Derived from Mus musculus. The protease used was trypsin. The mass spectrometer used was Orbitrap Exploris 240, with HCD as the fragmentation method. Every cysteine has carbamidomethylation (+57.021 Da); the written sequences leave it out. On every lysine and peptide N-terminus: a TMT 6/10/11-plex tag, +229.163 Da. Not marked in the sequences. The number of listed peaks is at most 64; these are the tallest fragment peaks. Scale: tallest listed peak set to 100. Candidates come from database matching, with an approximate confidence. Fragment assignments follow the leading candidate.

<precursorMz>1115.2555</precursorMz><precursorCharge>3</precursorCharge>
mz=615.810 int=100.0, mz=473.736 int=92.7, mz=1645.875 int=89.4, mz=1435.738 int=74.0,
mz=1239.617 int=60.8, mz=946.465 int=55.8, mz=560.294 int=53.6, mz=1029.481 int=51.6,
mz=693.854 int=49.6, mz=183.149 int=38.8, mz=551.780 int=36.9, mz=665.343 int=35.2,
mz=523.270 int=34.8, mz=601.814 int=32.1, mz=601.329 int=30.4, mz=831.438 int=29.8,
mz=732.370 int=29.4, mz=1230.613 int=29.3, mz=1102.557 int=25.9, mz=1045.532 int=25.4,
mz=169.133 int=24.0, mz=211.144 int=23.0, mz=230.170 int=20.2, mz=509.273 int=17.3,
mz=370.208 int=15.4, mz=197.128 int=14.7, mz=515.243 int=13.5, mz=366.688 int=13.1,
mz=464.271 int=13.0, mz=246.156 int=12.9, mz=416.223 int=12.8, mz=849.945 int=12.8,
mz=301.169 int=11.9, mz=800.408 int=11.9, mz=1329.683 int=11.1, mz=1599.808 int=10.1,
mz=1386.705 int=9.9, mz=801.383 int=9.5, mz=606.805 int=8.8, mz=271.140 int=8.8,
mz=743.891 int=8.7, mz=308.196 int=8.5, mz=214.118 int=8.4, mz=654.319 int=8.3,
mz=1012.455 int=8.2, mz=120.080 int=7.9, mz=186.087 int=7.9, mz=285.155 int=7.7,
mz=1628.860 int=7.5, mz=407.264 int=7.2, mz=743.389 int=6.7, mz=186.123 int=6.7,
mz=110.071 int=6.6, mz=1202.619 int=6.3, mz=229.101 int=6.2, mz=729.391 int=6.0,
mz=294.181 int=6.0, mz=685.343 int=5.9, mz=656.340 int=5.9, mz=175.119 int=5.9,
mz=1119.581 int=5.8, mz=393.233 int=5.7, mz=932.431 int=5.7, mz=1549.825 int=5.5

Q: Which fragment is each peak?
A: 175.119 (y1 +R), 654.319 (y6), 801.383 (y7 +F), 932.431 (y8 +M), 1029.481 (y9 +P), 515.243 (y9^2+), 1239.617 (y11 +PL), 1435.738 (y13 +PV), 1645.875 (y15 +PI), 393.233 (b1 +Y), 464.271 (b2 +A), 601.329 (b3 +H), 301.169 (b3^2+), 732.370 (b4 +M), 366.688 (b4^2+), 831.438 (b5 +V), 416.223 (b5^2+), 946.465 (b6 +D), 473.736 (b6^2+), 1045.532 (b7 +V), 523.270 (b7^2+), 1102.557 (b8 +G), 551.780 (b8^2+), 1230.613 (b9 +Q), 615.810 (b9^2+), 1329.683 (b10 +V), 665.343 (b10^2+), 1386.705 (b11 +G), 693.854 (b11^2+), 743.389 (b12^2+ +V), 1599.808 (b13 +N), 800.408 (b13^2+), 849.945 (b14^2+ +V), 1012.455 (y9-17), 1628.860 (y15-17), 606.805 (b9-18^2+), 656.340 (b10-18^2+), 685.343 (b11-17^2+), 1202.619 (a9), 169.133 (internal VP-28), 183.149 (internal PI-28), 186.087 (internal GQ), 186.123 (internal VN-28), 197.128 (internal VP), 211.144 (internal PI), 214.118 (internal VN), 229.101 (internal PM), 271.140 (internal GVN), 285.155 (internal VGQ), 294.181 (internal PVP), 308.196 (internal PIP), 370.208 (internal VGVN), 407.264 (internal VPIP), 110.071 (Imm-H), 120.080 (Imm-F), 230.170 (whole tag), 743.891 (b12^2+ 13C)

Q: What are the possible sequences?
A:
1) YAHMVDVGQVGVNVPIPVPLPMFSFTGSR 0.99

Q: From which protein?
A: Methylmalonate-semialdehyde/malonate-semialdehyde dehydrogenase [acylating], mitochondrial (Aldh6a1, Q9EQ20), residues 460 to 488.